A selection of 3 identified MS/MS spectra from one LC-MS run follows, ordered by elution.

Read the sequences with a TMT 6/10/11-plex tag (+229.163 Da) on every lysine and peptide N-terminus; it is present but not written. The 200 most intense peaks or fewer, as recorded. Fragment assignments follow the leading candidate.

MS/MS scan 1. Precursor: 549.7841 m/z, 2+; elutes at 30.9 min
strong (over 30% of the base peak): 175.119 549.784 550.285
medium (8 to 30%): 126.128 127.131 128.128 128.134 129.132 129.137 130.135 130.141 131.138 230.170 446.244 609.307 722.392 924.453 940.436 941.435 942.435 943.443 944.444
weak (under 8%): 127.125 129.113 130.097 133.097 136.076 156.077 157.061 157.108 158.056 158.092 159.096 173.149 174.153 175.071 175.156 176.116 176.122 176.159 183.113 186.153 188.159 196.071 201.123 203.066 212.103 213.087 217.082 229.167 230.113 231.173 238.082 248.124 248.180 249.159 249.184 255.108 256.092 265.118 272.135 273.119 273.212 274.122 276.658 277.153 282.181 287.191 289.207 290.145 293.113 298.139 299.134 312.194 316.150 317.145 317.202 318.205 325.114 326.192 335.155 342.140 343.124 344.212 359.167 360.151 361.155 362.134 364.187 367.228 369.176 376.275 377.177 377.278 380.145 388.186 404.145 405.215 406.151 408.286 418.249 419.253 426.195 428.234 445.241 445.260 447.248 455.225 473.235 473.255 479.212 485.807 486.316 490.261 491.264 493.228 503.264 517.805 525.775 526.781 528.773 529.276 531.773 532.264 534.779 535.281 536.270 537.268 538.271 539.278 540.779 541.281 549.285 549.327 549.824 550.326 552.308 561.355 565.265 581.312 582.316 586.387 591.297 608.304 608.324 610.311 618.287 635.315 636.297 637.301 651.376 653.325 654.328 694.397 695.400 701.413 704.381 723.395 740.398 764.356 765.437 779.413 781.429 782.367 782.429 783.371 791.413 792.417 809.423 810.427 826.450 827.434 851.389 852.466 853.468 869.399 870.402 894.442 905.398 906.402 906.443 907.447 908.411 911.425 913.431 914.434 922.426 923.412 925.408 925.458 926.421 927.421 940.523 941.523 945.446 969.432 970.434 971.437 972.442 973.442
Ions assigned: 126.128 is reporter ion, 127.125 is reporter ion, 127.131 is reporter ion, 128.128 is reporter ion, 128.134 is reporter ion, 129.113 is imm(R), 129.132 is reporter ion, 129.137 is reporter ion, 130.135 is reporter ion, 130.141 is reporter ion, 131.138 is reporter ion, 136.076 is imm(Y), 157.108 is y1-H2O, 158.092 is y1-NH3, 159.096 is y1-NH3 iso1, 175.071 is int SD-CO, 175.119 is y1, 176.122 is y1 iso1, 183.113 is int LS-H2O, 201.123 is int LS, 203.066 is int SD, 230.170 is cleaved tag, 231.173 is cleaved tag iso1, 249.159 is int YL-CO, 265.118 is int EY-CO, 272.135 is y2-H2O, 273.119 is y2-NH3, 274.122 is y2-NH3 iso1, 277.153 is int YL, 289.207 is a1, 290.145 is y2, 293.113 is int EY, 298.139 is int LSD-H2O, 316.150 is int LSD, 317.202 is b1, 318.205 is b1 iso1, 359.167 is y3-H2O, 360.151 is y3-NH3, 361.155 is y3-NH3 iso1, 364.187 is int YLS, 377.177 is y3, 418.249 is a2, 419.253 is a2 iso1, 428.234 is b2-H2O, 446.244 is b2, 447.248 is b2 iso1, 473.235 is y4-NH3, 479.212 is int YLSD, 490.261 is y4, 491.264 is y4 iso1, 493.228 is int EYLS, 540.779 is precursor-H2O²⁺, 541.281 is precursor-H2O²⁺ iso1, 549.784 is precursor²⁺, 550.285 is precursor²⁺ iso1, 581.312 is a3, 582.316 is a3 iso1, 591.297 is b3-H2O, 609.307 is b3, 610.311 is b3 iso1, 635.315 is y5-H2O, 636.297 is y5-NH3, 637.301 is y5-NH3 iso1, 653.325 is y5, 654.328 is y5 iso1, 694.397 is a4, 695.400 is a4 iso1, 704.381 is b4-H2O, 722.392 is b4, 723.395 is b4 iso1, 764.356 is y6-H2O, 781.429 is a5, 782.367 is y6, 782.429 is a5 iso1, 783.371 is y6 iso1, 791.413 is b5-H2O, 792.417 is b5-H2O iso1, 809.423 is b5, 810.427 is b5 iso1, 906.443 is b6-H2O, 907.447 is b6-H2O iso1, 924.453 is b6, 925.458 is b6 iso1
Candidates:
1. SEYLSDR (99%)
Error: -1.8 ppm | Protein's organism: Drosophila melanogaster | Precursor neutral mass: 1097.554 Da

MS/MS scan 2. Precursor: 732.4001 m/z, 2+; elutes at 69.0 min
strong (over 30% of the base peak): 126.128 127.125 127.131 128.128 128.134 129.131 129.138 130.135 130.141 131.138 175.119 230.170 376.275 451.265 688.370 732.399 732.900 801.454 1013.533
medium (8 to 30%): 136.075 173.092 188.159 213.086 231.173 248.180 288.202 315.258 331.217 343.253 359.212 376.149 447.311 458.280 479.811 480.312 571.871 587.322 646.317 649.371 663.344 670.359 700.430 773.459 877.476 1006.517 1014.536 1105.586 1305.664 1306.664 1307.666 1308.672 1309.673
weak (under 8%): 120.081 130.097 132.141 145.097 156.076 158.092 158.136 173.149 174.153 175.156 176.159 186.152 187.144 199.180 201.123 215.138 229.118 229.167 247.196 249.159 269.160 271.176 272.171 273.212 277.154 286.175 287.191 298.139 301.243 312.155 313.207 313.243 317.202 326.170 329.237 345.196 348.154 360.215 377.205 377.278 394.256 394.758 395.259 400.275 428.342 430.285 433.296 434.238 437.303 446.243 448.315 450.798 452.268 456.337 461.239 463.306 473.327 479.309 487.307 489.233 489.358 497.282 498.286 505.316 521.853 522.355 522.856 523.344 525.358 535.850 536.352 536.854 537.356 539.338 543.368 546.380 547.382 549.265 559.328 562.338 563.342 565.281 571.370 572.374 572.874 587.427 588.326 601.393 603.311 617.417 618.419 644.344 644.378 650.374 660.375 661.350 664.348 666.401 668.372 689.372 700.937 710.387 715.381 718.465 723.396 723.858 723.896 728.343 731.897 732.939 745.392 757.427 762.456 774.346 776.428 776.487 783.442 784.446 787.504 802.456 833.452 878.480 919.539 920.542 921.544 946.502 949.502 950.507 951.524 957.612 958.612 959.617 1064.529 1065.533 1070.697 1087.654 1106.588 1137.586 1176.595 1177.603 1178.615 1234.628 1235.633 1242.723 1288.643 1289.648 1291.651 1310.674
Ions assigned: 126.128 is reporter ion, 127.125 is reporter ion, 127.131 is reporter ion, 128.128 is reporter ion, 128.134 is reporter ion, 129.131 is reporter ion, 129.138 is reporter ion, 130.135 is reporter ion, 130.141 is reporter ion, 131.138 is reporter ion, 132.141 is reporter ion iso1, 136.075 is imm(Y), 158.092 is y1-NH3, 175.119 is y1, 187.144 is int TL-CO, 201.123 is int VE-CO, 213.086 is int PD, 215.138 is int TL, 229.118 is int VE, 230.170 is cleaved tag, 231.173 is cleaved tag iso1, 249.159 is int YI-CO, 271.176 is y2-NH3, 277.154 is int YI, 288.202 is y2, 326.170 is int LPD, 331.217 is a1, 359.212 is b1, 360.215 is b1 iso1, 376.149 is int PDY, 430.285 is a2, 434.238 is y3-NH3, 451.265 is y3, 452.268 is y3 iso1, 458.280 is b2, 489.233 is int LPDY, 549.265 is y4-NH3, 559.328 is a3, 587.322 is b3, 588.326 is b3 iso1, 646.317 is y5-NH3, 660.375 is a4, 663.344 is y5, 664.348 is y5 iso1, 670.359 is b4-H2O, 688.370 is b4, 689.372 is b4 iso1, 723.396 is precursor-H2O²⁺, 723.896 is precursor-H2O²⁺ iso1, 732.399 is precursor²⁺, 732.900 is precursor²⁺ iso1, 773.459 is a5, 776.428 is y6, 783.442 is b5-H2O, 784.446 is b5-H2O iso1, 801.454 is b5, 802.456 is b5 iso1, 877.476 is y7, 878.480 is y7 iso1, 1006.517 is y8, 1013.533 is b7, 1014.536 is b7 iso1, 1105.586 is y9, 1106.588 is y9 iso1, 1176.595 is b8, 1177.603 is b8 iso1, 1178.615 is b8 iso2
Candidates:
1. EVETLPDYIR (99%)
Error: -1.0 ppm | Protein's organism: Drosophila melanogaster | Precursor neutral mass: 1462.786 Da
Apparently also in the isolation window: KAEIGIAMGSGTAVAK, charge 3, m/z 731.11; its peaks: 376.275 is y1, 447.311 is y2, 546.380 is y3, 617.417 is y4, 718.465 is y5, 787.504 is b3, 919.539 is y8, 957.612 is b5, 1070.697 is b6

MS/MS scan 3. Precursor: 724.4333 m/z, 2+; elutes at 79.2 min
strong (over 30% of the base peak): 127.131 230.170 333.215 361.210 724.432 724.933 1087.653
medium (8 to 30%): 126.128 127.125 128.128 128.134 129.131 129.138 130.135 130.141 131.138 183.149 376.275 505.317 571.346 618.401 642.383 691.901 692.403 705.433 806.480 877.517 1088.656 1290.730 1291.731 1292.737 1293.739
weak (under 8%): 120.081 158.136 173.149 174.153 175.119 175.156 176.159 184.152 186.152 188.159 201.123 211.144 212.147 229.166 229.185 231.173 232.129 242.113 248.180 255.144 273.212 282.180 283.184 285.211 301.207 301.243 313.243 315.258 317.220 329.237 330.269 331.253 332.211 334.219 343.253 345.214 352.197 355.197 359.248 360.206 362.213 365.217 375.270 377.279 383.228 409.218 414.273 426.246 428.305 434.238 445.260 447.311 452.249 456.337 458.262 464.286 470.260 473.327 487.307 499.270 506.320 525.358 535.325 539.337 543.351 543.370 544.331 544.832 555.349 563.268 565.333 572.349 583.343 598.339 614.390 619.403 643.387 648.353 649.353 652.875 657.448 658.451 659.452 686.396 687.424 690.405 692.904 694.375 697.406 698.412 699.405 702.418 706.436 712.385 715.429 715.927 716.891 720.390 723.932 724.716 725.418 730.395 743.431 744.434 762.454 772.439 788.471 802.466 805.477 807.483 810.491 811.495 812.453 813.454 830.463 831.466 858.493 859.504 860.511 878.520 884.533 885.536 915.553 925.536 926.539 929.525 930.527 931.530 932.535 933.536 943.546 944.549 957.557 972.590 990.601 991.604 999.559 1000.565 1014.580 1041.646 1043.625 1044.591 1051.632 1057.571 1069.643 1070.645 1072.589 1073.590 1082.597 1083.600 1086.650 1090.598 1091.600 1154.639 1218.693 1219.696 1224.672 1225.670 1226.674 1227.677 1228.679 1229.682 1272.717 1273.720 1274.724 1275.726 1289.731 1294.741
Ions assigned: 126.128 is reporter ion, 127.125 is reporter ion, 127.131 is reporter ion, 128.128 is reporter ion, 128.134 is reporter ion, 129.131 is reporter ion, 129.138 is reporter ion, 130.135 is reporter ion, 130.141 is reporter ion, 131.138 is reporter ion, 183.149 is int PL-CO, 184.152 is int PL-CO iso1, 201.123 is int SL, 211.144 is int PL, 212.147 is int PL iso1, 230.170 is cleaved tag, 231.173 is cleaved tag iso1, 282.180 is int PLA, 283.184 is int PLA iso1, 333.215 is a1, 334.219 is a1 iso1, 359.248 is y1-NH3, 361.210 is b1, 362.213 is b1 iso1, 376.275 is y1, 377.279 is y1 iso1, 383.228 is int PLAT, 458.262 is b2, 470.260 is int PLATS, 487.307 is y2-H2O, 505.317 is y2, 506.320 is y2 iso1, 535.325 is y8-H2O²⁺, 543.351 is a3, 544.331 is y8²⁺, 544.832 is y8²⁺ iso1, 571.346 is b3, 572.349 is b3 iso1, 583.343 is int PLATSL, 614.390 is a4, 618.401 is y3, 619.403 is y3 iso1, 642.383 is b4, 643.387 is b4 iso1, 687.424 is y4-H2O, 705.433 is y4, 706.436 is y4 iso1, 715.429 is precursor-H2O²⁺, 715.927 is precursor-H2O²⁺ iso1, 724.432 is precursor²⁺, 724.933 is precursor²⁺ iso1, 743.431 is b5, 744.434 is b5 iso1, 788.471 is y5-H2O, 802.466 is a6, 806.480 is y5, 807.483 is y5 iso1, 812.453 is b6-H2O, 813.454 is b6-H2O iso1, 830.463 is b6, 831.466 is b6 iso1, 859.504 is y6-H2O, 860.511 is y6-H2O iso1, 877.517 is y6, 878.520 is y6 iso1, 915.553 is a7, 925.536 is b7-H2O, 926.539 is b7-H2O iso1, 943.546 is b7, 944.549 is b7 iso1, 972.590 is y7-H2O, 990.601 is y7, 991.604 is y7 iso1, 1044.591 is a8, 1069.643 is y8-H2O, 1070.645 is y8-H2O iso1, 1072.589 is b8, 1073.590 is b8 iso1, 1087.653 is y8, 1088.656 is y8 iso1
Candidates:
1. MPLATSLEK (99%)
Error: -0.1 ppm | Precursor neutral mass: 1446.852 Da

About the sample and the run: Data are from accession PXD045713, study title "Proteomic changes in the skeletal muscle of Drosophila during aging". Sample: Drosophila melanogaster. Conditions of this sample: run type: fraction series; strain: w1118; material: thorax (skeletal muscle), male; mixed conditions: age 1 week and 8 weeks; fraction: 5. Cleavage enzyme: trypsin. MS2 spectra: HCD, acquired on Orbitrap Fusion.